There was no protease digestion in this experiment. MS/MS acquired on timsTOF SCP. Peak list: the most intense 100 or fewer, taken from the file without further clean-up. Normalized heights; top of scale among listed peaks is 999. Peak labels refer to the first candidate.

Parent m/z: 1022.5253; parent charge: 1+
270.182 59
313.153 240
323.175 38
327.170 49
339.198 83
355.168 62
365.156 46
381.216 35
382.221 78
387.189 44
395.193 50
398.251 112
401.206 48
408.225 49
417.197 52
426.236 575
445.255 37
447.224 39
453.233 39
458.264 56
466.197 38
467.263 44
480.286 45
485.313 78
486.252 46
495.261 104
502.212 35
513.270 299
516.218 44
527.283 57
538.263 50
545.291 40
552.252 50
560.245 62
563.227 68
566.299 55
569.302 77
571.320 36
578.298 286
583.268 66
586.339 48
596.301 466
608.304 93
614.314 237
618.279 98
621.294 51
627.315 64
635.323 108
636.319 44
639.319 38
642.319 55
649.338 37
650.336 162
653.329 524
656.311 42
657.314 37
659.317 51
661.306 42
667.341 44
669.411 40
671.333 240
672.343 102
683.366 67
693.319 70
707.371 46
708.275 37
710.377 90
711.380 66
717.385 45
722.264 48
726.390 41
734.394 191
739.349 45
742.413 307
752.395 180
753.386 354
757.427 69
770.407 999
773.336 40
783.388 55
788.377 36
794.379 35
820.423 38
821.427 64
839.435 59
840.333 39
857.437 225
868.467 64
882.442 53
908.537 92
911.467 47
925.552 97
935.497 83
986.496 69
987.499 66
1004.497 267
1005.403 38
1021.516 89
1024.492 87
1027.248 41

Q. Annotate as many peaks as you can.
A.
  710.377 y(7)+
  935.497 y(9)+
  313.153 b(3)+
  426.236 b(4)+
  513.270 b(5)+
  614.314 b(6)+
  671.333 b(7)+
  770.407 b(8)+
  857.437 b(9)+
  820.423 y(8)-H2O+
  495.261 b(5)-H2O+
  596.301 b(6)-H2O+
  653.329 b(7)-H2O+
  752.395 b(8)-H2O+
  753.386 b(8)-NH3+
  839.435 b(9)-H2O+
  742.413 a(8)+
  1004.497 parent-H2O+
  339.198 int(PQL)
  527.283 int(PQLST)
  672.343 b(7)+ iso1
  711.380 y(7)+ iso1

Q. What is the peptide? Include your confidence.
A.
1) SPQLSTGVSF 0.99

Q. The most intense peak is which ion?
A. The signal at m/z 770.407 is annotated b(8)+: the first 8 residues (SPQLSTGV), charge 1+.

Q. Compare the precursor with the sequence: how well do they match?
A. theoretical_mz=1022.5153; error=+9.8 ppm.

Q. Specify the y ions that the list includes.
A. y7 and y9.

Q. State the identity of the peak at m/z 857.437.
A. m/z 857.437 is labelled b(9)+, which refers to the first 9 residues (SPQLSTGVS), charge 1+.